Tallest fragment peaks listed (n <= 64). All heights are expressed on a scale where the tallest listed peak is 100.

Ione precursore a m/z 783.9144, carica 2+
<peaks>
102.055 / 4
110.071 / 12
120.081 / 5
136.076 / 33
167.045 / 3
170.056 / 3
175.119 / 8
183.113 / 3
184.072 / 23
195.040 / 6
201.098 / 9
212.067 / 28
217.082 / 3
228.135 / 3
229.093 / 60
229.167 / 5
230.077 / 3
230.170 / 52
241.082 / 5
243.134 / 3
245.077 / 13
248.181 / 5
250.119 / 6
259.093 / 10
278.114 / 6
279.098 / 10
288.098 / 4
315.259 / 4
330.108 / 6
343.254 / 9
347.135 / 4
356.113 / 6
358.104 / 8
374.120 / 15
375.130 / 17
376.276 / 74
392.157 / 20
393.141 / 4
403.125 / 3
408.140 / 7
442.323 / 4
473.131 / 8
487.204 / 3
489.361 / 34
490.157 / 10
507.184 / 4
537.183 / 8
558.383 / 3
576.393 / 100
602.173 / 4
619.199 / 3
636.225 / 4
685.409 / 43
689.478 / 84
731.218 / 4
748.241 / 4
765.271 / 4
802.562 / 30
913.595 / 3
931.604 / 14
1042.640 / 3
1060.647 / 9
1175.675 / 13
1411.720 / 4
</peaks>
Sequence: NNYDEEIISLK(+229.16)
ID confidence: near certain
Modified residues: a TMT 6/10/11-plex tag on K11
Elemental formula: C66[13C]4H112N15[15N]O24
Theoretical neutral mass: 1565.8140 Da
Explained intensity: 80%
Backbone bonds with an ion: 9 of 10
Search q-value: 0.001
Observed mass: 1565.814 Da
Order not shown by the fragments: none
Identified fragments:
<peaks>
102.055 / 4 [E immonium]
110.071 / 12 [n/a]
120.081 / 5 [n/a]
136.076 / 33 [Y immonium]
167.045 / 3 [n/a]
170.056 / 3 [n/a]
175.119 / 8 [n/a]
183.113 / 3 [n/a]
184.072 / 23 [n/a]
195.040 / 6 [n/a]
201.098 / 9 [a2]
212.067 / 28 [b2-NH3]
217.082 / 3 [DE-CO internal]
228.135 / 3 [n/a]
229.093 / 60 [b2]
229.167 / 5 [n/a]
230.077 / 3 [n/a]
230.170 / 52 [intact tag]
241.082 / 5 [EE-H2O internal]
243.134 / 3 [EI internal]
245.077 / 13 [DE internal]
248.181 / 5 [n/a]
250.119 / 6 [NY-CO internal]
259.093 / 10 [EE internal]
278.114 / 6 [NY internal]
279.098 / 10 [YD internal]
288.098 / 4 [n/a]
315.259 / 4 [n/a]
330.108 / 6 [n/a]
343.254 / 9 [n/a]
347.135 / 4 [n/a]
356.113 / 6 [DEE-H2O internal]
358.104 / 8 [n/a]
374.120 / 15 [DEE internal]
375.130 / 17 [b3-NH3]
376.276 / 74 [y1]
392.157 / 20 [b3]
393.141 / 4 [NYD internal]
403.125 / 3 [n/a]
408.140 / 7 [YDE internal]
442.323 / 4 [n/a]
473.131 / 8 [n/a]
487.204 / 3 [DEEI internal]
489.361 / 34 [y2]
490.157 / 10 [b4-NH3]
507.184 / 4 [b4]
537.183 / 8 [YDEE internal]
558.383 / 3 [y3-H2O]
576.393 / 100 [y3]
602.173 / 4 [n/a]
619.199 / 3 [b5-NH3]
636.225 / 4 [b5]
685.409 / 43 [n/a]
689.478 / 84 [y4]
731.218 / 4 [n/a]
748.241 / 4 [b6-NH3]
765.271 / 4 [b6]
802.562 / 30 [y5]
913.595 / 3 [y6-H2O]
931.604 / 14 [y6]
1042.640 / 3 [y7-H2O]
1060.647 / 9 [y7]
1175.675 / 13 [y8]
1411.720 / 4 [n/a]
</peaks>

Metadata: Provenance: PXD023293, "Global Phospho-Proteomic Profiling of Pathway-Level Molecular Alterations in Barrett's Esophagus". Species of origin: Homo sapiens. Recorded for this sample: material: esophageal biopsy; multiplexed: Barrett's esophagus, paired adjacent normal and non-Barrett's control biopsies. Enzyme used for proteolysis: trypsin. The experiment used Q Exactive HF-X as its mass spectrometer. Note that fragments of known charge are reported as if singly charged.